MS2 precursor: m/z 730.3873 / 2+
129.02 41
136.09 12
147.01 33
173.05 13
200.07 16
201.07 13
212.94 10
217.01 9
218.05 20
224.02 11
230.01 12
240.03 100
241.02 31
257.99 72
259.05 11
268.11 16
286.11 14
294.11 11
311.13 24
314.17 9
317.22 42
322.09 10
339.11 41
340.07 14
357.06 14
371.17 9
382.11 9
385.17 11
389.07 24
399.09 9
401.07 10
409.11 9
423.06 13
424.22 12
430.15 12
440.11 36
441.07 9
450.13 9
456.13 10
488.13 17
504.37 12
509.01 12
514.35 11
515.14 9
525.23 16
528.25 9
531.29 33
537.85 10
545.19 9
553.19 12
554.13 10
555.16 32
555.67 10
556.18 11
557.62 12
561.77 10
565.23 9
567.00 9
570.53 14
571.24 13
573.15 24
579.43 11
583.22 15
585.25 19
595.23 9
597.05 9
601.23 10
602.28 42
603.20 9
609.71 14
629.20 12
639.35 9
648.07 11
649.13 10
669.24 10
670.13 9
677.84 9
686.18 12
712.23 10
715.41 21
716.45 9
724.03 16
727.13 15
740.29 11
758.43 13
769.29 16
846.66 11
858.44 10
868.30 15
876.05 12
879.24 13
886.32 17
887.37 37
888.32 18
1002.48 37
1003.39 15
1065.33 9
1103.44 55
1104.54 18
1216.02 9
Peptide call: EQVTDGDIATIVAK, firm, 99%
PTMs: none; Molecular formula: C62H106N16O24; Precursor error: +2.4 ppm; Bond coverage: 10 of 13; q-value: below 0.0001; Protein match: Chaperone protein ClpB (clpB, Q10YU4); Residues: 567-580; Precursor neutral mass: 1458.760 Da
Identified fragments: 147.01 (y1), 218.05 (y2), 317.22 (y3), 531.29 (y5), 602.28 (y6), 715.41 (y7), 887.37 (y9), 1002.48 (y10), 1103.44 (y11), 257.99 (b2), 357.06 (b3), 573.15 (b5), 129.02 (y1-H2O), 200.07 (y2-H2O), 585.25 (y6-NH3), 240.03 (b2-H2O), 339.11 (b3-H2O), 440.11 (b4-H2O), 555.16 (b5-H2O), 230.01 (a2), 545.19 (a5), 430.15 (y4 or a4), 603.20 (y6 M+1), 716.45 (y7 M+1), 888.32 (y9 M+1), 1003.39 (y10 M+1), 1104.54 (y11 M+1)

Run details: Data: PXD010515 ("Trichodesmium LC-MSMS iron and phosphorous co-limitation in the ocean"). Sample origin: Trichodesmium erythraeum IMS101. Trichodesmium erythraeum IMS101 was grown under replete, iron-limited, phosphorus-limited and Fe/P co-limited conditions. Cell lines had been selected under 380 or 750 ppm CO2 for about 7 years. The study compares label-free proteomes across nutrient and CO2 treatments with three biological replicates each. Recorded for this sample: strain: IMS101. The peptides come from proteins digested with trypsin. Spectrometer: Orbitrap Fusion. MS2 resolution: low (0.5 m/z tolerance).